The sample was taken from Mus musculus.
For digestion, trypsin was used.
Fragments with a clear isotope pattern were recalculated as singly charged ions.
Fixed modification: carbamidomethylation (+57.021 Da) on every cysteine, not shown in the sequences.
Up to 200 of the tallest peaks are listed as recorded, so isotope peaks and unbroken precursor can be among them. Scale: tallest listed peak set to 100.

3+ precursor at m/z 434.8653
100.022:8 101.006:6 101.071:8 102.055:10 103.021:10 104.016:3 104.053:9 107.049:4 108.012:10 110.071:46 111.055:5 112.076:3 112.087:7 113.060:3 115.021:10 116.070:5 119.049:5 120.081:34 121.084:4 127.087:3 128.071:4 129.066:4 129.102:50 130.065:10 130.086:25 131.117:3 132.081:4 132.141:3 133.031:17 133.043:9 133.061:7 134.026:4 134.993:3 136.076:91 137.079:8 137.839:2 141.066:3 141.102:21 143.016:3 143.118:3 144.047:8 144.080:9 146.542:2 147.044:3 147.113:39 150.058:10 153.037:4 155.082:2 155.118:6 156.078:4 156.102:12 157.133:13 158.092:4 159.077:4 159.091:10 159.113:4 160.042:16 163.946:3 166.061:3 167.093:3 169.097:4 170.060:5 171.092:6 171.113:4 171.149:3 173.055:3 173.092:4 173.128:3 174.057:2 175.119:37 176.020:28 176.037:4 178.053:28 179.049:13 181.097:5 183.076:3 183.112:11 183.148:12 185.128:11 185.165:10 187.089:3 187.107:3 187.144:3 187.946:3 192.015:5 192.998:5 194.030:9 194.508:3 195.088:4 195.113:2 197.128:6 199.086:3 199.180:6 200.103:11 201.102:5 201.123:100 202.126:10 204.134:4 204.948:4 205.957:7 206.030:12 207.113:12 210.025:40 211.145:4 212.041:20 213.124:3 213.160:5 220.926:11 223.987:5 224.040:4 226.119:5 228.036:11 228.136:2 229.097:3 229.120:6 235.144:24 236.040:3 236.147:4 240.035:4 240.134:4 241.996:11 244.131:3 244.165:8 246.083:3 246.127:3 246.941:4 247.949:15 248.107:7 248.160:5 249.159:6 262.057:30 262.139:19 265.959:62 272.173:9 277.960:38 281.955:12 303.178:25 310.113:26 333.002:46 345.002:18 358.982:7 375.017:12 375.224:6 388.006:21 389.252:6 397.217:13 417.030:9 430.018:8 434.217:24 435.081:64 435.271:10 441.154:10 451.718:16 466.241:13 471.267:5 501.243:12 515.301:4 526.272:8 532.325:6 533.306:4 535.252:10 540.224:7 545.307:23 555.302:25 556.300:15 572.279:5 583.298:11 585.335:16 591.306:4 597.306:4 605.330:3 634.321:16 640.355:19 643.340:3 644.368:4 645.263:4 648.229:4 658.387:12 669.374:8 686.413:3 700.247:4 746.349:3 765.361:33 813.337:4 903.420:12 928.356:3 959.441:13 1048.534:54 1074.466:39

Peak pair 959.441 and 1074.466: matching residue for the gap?
It works out to 115.025, which fits aspartate (D) (residue mass 115.027).

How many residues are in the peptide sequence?
11 residues in total.

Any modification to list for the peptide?
No, none to report.

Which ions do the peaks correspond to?
104.053,Imm-M
110.071,Imm-H
129.102,y1-18
130.086,y1-17
133.043,Imm-C(cam)
147.113,y1
201.123,a2
202.126,a2 M+1
229.120,b2
244.131,y2-18
262.139,y2
310.113,internal DGH
375.224,y3
441.154,internal DGHM
451.718,y7(2+)
535.252,y4
634.321,y5
765.361,y6
928.356,b8
959.441,y8
1074.466,y9

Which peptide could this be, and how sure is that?
1. DIDGHMVCLDK - 99%

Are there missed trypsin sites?
Missed sites: 0.

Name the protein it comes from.
Phospholipid hydroperoxide glutathione peroxidase GPX4 (Gpx4, O70325), residues 48 to 58.